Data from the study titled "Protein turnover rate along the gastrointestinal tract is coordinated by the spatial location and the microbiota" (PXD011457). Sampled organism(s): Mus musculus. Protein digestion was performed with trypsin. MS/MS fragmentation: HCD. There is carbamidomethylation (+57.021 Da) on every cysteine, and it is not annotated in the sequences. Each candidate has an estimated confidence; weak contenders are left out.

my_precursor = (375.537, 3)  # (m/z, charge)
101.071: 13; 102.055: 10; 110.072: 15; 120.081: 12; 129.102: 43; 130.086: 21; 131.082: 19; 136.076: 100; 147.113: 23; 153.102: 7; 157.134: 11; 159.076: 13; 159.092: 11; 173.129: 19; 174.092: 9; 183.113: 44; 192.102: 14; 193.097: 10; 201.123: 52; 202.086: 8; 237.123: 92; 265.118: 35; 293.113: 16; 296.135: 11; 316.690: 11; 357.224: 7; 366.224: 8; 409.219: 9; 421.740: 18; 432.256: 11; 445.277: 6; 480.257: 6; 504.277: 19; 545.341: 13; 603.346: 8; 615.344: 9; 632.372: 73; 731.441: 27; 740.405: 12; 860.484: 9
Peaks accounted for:
  147.113 y1 +K
  432.256 y3 +RE
  545.341 y4 +L
  632.372 y5 +S
  316.690 y5 2+
  731.441 y6 +V
  366.224 y6 2+
  860.484 y7 +E
  265.118 b2 +TY
  129.102 y1-H2O
  130.086 y1-NH3
  615.344 y5-NH3
  421.740 y7-H2O 2+
  237.123 a2
  173.129 SL-CO internal
  183.113 SL-H2O internal
  201.123 SL internal
  293.113 YE internal
  357.224 SLR internal
  102.055 E immonium
  136.076 Y immonium
Ranked matches:
1. TYEVSLREK, very strong
Modified residues: none | Elemental formula: C49H81N13O17 | Calculated monoisotopic mass: 1123.5873 Da | Bond coverage: 6 of 8 | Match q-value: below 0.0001 | Protein: DNA damage-binding protein 1 (Ddb1, Q3U1J4) | Location: 192-200 | Neutral mass: 1123.589 Da